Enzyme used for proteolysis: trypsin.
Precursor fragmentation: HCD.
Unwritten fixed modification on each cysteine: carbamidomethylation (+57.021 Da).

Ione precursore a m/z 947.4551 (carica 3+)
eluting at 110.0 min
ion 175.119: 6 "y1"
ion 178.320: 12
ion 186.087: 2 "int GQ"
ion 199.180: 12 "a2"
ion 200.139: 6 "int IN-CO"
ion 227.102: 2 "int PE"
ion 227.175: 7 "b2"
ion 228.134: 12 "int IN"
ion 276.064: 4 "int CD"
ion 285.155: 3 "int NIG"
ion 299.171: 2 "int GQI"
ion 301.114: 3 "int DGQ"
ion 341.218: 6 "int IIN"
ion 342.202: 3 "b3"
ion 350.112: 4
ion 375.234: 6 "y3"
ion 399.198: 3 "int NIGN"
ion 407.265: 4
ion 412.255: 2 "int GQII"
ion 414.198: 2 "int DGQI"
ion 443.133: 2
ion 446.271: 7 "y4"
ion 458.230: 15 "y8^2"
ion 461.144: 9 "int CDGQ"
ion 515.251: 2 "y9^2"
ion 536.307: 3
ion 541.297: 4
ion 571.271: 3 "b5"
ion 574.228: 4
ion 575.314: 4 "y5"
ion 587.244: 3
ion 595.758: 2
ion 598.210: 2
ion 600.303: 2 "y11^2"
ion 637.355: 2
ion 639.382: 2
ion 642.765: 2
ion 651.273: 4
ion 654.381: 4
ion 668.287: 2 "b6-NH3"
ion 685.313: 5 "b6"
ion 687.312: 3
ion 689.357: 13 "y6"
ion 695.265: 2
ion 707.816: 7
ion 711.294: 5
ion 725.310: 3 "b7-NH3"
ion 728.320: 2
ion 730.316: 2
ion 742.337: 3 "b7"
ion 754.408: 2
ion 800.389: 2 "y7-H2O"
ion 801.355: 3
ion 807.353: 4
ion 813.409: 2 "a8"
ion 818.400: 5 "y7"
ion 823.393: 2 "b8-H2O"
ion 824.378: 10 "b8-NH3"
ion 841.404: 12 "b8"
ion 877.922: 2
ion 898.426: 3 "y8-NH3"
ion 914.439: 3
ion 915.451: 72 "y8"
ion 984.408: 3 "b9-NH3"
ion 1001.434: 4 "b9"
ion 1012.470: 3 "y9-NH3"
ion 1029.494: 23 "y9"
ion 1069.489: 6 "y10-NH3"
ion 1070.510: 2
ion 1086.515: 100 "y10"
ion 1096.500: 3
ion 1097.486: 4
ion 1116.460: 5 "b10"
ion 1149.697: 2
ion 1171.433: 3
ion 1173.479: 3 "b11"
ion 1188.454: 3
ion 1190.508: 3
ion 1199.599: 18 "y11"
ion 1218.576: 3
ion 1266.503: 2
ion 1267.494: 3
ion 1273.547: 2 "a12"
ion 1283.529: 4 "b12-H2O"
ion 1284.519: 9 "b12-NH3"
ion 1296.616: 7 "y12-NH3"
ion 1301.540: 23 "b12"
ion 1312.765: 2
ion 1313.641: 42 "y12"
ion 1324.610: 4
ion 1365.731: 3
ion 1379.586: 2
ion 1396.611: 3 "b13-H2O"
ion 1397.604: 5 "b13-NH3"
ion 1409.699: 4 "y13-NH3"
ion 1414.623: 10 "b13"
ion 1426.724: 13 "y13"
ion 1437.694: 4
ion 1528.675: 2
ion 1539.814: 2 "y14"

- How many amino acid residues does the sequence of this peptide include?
  Number of residues: 26.

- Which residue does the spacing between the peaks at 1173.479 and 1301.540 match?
  The distance between the peaks is 128.061, which fits the residue mass of glutamine (Q), 128.059.

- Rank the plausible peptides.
  IIDNDNGVCDGQIINIGNPENEASIR (prob. 99%)